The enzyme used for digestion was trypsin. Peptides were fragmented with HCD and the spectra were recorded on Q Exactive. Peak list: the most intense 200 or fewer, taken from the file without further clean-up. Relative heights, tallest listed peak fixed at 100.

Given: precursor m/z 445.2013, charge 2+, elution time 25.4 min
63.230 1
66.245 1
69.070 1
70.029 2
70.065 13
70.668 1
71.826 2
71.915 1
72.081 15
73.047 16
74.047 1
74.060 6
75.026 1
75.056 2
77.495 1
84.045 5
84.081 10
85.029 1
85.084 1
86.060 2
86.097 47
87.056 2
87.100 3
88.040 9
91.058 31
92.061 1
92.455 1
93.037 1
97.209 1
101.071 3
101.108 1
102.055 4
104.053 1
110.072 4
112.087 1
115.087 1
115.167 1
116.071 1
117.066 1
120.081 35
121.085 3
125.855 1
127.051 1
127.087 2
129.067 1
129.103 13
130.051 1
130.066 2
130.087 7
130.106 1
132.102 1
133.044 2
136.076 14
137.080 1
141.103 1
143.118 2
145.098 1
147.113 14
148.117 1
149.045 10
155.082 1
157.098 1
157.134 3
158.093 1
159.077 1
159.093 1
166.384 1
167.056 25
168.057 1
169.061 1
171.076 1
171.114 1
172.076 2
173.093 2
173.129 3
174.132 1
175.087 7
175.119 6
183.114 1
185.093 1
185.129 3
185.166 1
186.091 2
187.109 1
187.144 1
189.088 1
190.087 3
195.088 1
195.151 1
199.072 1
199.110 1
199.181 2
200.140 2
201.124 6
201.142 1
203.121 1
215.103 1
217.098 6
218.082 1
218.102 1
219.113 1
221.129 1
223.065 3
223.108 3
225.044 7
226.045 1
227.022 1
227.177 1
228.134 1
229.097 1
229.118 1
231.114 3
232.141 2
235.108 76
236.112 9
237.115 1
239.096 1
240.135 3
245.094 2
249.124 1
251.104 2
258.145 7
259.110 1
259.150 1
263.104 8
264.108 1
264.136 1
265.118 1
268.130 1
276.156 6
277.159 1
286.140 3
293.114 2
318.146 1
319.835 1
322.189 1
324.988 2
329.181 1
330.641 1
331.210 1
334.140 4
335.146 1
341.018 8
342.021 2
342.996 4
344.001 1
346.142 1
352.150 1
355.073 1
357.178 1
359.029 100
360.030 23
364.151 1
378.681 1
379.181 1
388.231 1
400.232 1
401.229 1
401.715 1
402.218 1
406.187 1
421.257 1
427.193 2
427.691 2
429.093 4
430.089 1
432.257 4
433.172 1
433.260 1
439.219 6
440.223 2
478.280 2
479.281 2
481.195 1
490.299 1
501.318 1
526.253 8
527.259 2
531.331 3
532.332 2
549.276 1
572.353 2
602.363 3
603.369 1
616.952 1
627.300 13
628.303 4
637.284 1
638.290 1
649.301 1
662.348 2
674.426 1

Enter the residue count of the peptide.
7 residues in total.

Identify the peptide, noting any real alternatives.
DFTSYEK
Confidence: high, 99%
Could also be: none in contention

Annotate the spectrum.
147.113 y1
276.156 y2
439.219 y3
526.253 y4
627.300 y5
263.104 b2
364.151 b3
129.103 y1-H2O
130.087 y1-NH3
258.145 y2-H2O
378.681 y6-H2O++
245.094 b2-H2O
346.142 b3-H2O
433.172 b4-H2O
88.040 a1
235.108 a2
334.140 int(TSY-H2O)
352.150 int(TSY)
481.195 int(TSYE)
74.060 immonium T
84.045 immonium E-H2O
84.081 immonium K-NH3
101.108 immonium K
102.055 immonium E
120.081 immonium F
136.076 immonium Y
85.084 immonium K-NH3 isotope
121.085 immonium F isotope
137.080 immonium Y isotope
148.117 y1 isotope
236.112 a2 isotope
237.115 a2 2nd isotope
259.150 y2-H2O isotope
264.108 b2 isotope
277.159 y2 isotope
335.146 int(TSY-H2O) isotope
379.181 y6-H2O++ isotope
440.223 y3 isotope
527.259 y4 isotope
628.303 y5 isotope

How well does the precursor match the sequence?
From the calculated m/z, 445.2005, an error of +1.7 ppm follows.

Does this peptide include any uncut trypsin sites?
The peptide contains none.

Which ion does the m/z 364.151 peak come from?
The ion b3 gives the peak at m/z 364.151; it corresponds to the first 3 residues (DFT), charge 1+.